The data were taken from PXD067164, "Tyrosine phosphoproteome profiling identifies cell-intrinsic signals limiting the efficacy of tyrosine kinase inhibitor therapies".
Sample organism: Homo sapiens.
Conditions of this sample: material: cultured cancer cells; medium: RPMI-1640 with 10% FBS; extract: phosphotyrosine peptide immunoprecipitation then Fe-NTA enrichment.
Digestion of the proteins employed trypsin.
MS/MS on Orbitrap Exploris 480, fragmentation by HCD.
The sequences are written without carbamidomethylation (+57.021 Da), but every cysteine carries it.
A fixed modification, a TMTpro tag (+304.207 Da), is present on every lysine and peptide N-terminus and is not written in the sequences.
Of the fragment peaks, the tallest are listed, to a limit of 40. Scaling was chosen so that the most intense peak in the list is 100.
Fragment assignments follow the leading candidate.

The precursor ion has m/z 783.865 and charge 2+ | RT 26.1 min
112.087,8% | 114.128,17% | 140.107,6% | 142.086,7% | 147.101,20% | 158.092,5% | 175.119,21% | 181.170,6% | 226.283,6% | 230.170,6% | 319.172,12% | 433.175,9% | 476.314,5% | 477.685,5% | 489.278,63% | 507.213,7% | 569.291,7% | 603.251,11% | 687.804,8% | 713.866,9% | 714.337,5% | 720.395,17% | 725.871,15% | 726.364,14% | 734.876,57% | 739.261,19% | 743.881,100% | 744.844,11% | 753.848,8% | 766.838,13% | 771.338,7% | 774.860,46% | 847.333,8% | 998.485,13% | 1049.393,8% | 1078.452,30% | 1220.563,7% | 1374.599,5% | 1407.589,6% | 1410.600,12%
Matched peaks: 112.087: imm R-NH3 | 158.092: y1-NH3 | 175.119: y1 | 319.172: y3 | 489.278: y5 | 603.251: y10²⁺ | 687.804: b10-H2O²⁺ | 720.395: b4 | 734.876: precursor-H3PO4²⁺ | 774.860: precursor-H2O²⁺ | 847.333: y7 | 1049.393: y9 | 1078.452: b6 | 1374.599: b10-H2O
Proposed peptide: GRSDY(ph)DGIGSR
Chance of being right: 0.99
Elemental formula: C55[13C]7H101N18[15N]2O25P
Theoretical neutral mass: 1565.7160 Da
Bonds covered: 6 of 10
Protein: ATP-dependent RNA helicase DDX3X (DDX3X, O00571)